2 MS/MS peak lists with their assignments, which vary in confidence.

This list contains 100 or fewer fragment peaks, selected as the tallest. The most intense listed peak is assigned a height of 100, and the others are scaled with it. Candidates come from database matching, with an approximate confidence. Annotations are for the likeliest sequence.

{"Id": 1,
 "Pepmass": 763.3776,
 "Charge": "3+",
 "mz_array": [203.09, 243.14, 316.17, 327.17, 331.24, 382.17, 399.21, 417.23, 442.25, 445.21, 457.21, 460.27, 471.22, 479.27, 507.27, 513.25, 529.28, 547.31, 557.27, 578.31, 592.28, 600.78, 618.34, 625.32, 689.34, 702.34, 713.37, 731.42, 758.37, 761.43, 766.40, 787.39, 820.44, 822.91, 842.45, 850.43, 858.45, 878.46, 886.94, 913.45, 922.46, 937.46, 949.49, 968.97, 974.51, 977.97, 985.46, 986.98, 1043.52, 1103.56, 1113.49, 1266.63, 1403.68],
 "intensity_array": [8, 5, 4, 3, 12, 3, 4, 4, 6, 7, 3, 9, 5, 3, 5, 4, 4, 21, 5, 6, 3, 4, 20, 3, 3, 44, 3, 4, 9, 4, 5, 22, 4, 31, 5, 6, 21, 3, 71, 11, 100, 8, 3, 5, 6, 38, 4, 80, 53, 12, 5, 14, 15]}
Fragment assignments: 331.24 y2 | 460.27 y3 | 547.31 y4 | 618.34 y5 | 731.42 y6 | 974.51 y8 | 1103.56 y9 | 1266.63 y10 | 1403.68 y11 | 702.34 y11(2+) | 787.39 y13(2+) | 822.91 y14(2+) | 858.45 y15(2+) | 886.94 y16(2+) | 922.46 y17(2+) | 986.98 y18(2+) | 1043.52 y19(2+) | 203.09 b2 | 316.17 b3 | 445.21 b4 | 842.45 y7-NH3 | 913.45 y17-H2O(2+) | 977.97 y18-H2O(2+) | 243.14 int IE
Proposed peptide: AMIEAGAAGIHYEDQLASEK[+56.0262]K [0.80]; alternatively AMIEAGAAGIHYEDQLASEKK[+56.0262] [0.05]
Localization is not certain.

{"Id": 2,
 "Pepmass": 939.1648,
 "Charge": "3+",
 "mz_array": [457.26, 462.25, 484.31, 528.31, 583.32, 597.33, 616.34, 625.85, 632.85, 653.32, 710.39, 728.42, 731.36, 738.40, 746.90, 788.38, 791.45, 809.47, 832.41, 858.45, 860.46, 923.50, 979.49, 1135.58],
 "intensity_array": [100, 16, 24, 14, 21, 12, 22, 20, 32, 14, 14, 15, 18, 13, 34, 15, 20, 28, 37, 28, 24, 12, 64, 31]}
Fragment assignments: 616.34 y5 | 731.36 y6 | 832.41 y7 | 979.49 y8 | 1135.58 y10 | 858.45 y24(3+) | 583.32 b11(2+) | 632.85 b12(2+) | 746.90 b14(2+) | 653.32 y12-H2O(2+) | 738.40 b14-NH3(2+) | 860.46 b17-H2O(2+)
Proposed peptide: EIPWKQAGVGVVVESTGVFTDGEK[+56.0262]AR [0.40]; alternatively none of these [0.60]

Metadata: The eleven runs carry a common code (Tth41MS) followed by a letter (B, C or D), which may denote samples or conditions. Proteolysis: trypsin.